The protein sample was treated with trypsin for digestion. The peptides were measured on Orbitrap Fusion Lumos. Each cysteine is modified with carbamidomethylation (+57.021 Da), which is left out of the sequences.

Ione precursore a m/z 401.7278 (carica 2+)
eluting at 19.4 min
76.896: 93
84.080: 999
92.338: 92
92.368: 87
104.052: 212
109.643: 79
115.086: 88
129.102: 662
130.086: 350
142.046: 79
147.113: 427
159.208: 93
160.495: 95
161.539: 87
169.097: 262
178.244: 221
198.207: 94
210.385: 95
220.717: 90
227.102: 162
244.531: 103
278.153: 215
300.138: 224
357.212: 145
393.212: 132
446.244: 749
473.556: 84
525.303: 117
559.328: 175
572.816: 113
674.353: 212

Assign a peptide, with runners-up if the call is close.
KDIPAMK
Estimated confidence: 99%
Could also be: none

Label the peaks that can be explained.
Imm-K-NH3 84.080
y4 446.244
y1-H2O 129.102
y1 147.113
y1-NH3 130.086
int. PA 169.097
int. PAM 300.138
y2 278.153
y6 674.353
Imm-M 104.052
y5 559.328
b2-NH3 227.102
b3 357.212
prec-NH3^2+ 393.212
b5 525.303

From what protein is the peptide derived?
Cytochrome C biogenesis protein (CTM58_09490, A0A2M8TWF1), residues 75 to 81; it is shared, with other genes numbering 12.